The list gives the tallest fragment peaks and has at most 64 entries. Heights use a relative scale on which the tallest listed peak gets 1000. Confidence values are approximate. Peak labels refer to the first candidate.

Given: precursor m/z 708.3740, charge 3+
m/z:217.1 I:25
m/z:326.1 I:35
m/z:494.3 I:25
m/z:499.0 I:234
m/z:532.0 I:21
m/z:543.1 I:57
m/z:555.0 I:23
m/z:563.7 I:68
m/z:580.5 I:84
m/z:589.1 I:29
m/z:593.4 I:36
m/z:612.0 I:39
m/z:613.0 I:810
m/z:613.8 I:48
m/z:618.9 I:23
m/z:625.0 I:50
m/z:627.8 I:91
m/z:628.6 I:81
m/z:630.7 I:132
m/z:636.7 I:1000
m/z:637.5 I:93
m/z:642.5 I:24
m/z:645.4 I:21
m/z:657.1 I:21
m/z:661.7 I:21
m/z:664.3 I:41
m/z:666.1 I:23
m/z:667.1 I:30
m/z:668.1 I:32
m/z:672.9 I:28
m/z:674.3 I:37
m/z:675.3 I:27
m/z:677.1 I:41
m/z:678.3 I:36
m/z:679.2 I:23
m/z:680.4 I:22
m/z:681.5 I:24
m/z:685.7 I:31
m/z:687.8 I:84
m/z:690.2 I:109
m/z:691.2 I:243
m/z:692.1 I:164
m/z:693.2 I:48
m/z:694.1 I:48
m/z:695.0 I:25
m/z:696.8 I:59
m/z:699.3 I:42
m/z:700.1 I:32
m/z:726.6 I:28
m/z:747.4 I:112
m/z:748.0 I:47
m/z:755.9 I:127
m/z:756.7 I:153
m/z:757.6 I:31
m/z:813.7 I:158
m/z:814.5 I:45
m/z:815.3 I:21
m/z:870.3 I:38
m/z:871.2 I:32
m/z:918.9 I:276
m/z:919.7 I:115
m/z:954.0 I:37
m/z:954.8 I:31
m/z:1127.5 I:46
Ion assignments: 642.5 [y5], 499.0 [y9^2+], 627.8 [y11^2+], 755.9 [y13^2+], 813.7 [y14^2+], 580.5 [y15^3+], 918.9 [y16^2+], 954.0 [y17^2+], 636.7 [y17^3+], 217.1 [b2], 1127.5 [b10], 691.2 [b13^2+], 613.0 [b11^2+ or y16^3+], 747.4 [y13-17^2+ or y13-18^2+]
Best hit: TDAPLDQKEEPGVTIRPTR
Estimated probability: 99%
Precursor error: -0.8 ppm; Bond coverage: 9 of 18; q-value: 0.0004; From protein: Uncharacterized protein (SAMN02745229_02497, A0A1M5ZNI9); Taxon: Butyrivibrio fibrisolvens; Precursor neutral mass: 2122.100 Da; Order not fixed by the main ion series: T1-D2, Q7-K8, P11-V13, I15-R19

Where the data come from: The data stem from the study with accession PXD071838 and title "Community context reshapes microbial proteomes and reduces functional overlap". Protease for the digest: trypsin. Peptides were fragmented with CID. Fragments were measured at unit resolution, so match them within 0.5 m/z.